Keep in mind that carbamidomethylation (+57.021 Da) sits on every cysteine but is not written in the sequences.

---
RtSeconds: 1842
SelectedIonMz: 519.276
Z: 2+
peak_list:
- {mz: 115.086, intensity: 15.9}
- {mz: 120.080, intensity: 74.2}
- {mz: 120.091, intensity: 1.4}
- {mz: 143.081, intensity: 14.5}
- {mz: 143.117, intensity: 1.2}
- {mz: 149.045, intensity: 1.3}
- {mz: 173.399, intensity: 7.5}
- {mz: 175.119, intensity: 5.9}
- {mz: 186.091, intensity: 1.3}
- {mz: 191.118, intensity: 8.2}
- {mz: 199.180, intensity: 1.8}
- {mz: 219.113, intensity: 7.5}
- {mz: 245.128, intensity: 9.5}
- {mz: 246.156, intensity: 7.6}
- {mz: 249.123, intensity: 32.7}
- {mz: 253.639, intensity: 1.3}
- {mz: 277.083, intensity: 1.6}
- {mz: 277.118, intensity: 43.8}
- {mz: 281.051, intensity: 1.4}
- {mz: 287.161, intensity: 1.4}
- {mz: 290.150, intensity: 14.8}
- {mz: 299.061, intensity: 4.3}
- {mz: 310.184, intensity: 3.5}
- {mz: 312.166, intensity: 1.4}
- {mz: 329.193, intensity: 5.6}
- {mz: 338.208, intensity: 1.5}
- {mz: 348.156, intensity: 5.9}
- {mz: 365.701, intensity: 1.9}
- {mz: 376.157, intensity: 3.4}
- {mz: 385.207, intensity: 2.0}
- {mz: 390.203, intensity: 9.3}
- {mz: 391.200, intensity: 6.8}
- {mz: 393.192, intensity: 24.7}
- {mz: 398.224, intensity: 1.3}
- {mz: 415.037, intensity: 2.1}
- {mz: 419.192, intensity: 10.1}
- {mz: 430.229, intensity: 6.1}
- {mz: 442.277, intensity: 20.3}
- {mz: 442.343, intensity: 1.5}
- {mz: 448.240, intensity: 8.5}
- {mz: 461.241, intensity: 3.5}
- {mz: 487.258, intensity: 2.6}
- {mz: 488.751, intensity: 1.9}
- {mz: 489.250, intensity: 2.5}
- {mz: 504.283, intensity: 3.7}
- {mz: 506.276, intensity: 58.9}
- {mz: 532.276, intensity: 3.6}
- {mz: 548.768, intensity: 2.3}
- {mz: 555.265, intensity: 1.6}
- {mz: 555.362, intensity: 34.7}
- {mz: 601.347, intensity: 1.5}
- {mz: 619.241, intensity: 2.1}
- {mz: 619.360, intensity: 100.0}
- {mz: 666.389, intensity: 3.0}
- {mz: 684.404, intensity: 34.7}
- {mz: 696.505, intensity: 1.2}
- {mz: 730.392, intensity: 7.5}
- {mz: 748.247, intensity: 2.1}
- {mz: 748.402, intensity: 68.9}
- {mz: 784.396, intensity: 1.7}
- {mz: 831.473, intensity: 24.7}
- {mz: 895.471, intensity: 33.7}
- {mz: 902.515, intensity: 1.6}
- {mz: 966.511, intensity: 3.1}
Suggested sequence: AAFELIM[Oxidation]AR (99%)
PTMs: oxidation on M7 | Formula: C46H76N12O13S | Calculated monoisotopic mass: 1036.5376 Da | Share of listed intensity explained: 92% | Cleavages seen: 8 of 8 | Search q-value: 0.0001 | Protein: Succinate-semialdehyde dehydrogenase [NADP(+)] GabD (gabD2, A0A0D8FTL2)
Labelled peaks: 175.119 [y1], 246.156 [y2], 393.192 [y3], 506.276 [y4], 253.639 [y4^2], 619.360 [y5], 310.184 [y5^2], 748.402 [y6], 895.471 [y7], 448.240 [y7^2], 966.511 [y8], 143.081 [b2], 290.150 [b3], 419.192 [b4], 532.276 [b5], 329.193 [y3-64], 442.277 [y4-64], 489.250 [y4-17], 245.128 [y4-17^2], 555.362 [y5-64], 684.404 [y6-64], 730.392 [y6-18], 365.701 [y6-18^2], 831.473 [y7-64], 902.515 [y8-64], 115.086 [a2], 391.200 [a4], 504.283 [a5], 191.118 [int AF-28], 219.113 [int AF], 249.123 [int FE-28], 277.118 [int FE], 348.156 [int AFE], 390.203 [int FEL], 461.241 [int AFEL], 120.080 [imm. F]

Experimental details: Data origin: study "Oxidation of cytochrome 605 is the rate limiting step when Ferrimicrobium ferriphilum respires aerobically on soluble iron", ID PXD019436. The sample was sourced from Ferrimicrobium acidiphilum DSM 19497. Sample conditions: run type: fraction series; strain: DSM 19497; material: cells; fraction: basic reverse phase fraction 10. Digestion was done with trypsin. MS instrument: Orbitrap Fusion | fragmentation: HCD.